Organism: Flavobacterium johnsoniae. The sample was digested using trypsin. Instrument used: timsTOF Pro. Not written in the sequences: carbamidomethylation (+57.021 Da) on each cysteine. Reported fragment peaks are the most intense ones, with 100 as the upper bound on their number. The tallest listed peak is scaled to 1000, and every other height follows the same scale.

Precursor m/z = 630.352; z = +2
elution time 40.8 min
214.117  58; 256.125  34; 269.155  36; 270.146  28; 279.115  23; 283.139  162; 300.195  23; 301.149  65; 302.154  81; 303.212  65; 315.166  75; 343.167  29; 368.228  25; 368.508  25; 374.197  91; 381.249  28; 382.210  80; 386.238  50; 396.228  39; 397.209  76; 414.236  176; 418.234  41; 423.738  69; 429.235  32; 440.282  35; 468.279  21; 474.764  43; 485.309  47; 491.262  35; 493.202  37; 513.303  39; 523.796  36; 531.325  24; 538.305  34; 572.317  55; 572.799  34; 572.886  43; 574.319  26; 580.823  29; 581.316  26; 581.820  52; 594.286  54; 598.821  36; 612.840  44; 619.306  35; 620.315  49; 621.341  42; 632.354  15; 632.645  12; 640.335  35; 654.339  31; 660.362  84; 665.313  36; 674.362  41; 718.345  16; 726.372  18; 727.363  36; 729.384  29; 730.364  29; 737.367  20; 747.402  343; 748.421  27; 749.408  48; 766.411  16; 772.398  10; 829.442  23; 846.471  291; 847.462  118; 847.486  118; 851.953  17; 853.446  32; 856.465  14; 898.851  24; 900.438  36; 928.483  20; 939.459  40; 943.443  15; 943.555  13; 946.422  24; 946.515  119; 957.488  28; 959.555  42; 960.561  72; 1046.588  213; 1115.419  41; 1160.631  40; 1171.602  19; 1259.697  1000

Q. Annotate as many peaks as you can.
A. y2 +RK (303.21), y3 +D (418.23), y4 +L (531.33), y5 +E (660.36), y6 +S (747.40), y6^2+ (374.20), y7 +V (846.47), y7^2+ (423.74), y8 +I (959.56), y9 +S (1046.59), y9^2+ (523.80), y10 +N (1160.63), y10^2+ (580.82), b2 +VN (214.12), b3 +S (301.15), b4 +I (414.24), b5 +V (513.30), b7 +SE (729.38), b9 +LD (957.49), y6-NH3 (730.36), y7-NH3 (829.44), b3-H2O (283.14), b4-H2O (396.23), b4-NH3 (397.21), a4 (386.24), a5 (485.31), prec-H2O^2+ (621.34), prec (1259.70), SIV internal (300.20), NSI internal (315.17), IVSE internal (429.24)

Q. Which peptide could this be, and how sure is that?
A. VNSIVSELDRK, 99%

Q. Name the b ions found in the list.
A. b2, b3, b4, b5, b7 and b9.

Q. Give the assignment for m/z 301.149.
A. The signal at m/z 301.149 is annotated b3: the first 3 residues (VNS), charge 1+.

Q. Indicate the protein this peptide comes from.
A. DUF4292 domain-containing protein (BKM63_06415, A0A1J7BUX3), residues 102 to 112; number of other genes with the same peptide: 1.

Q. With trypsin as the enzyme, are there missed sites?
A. No cut occurred after R10, so the count is 1.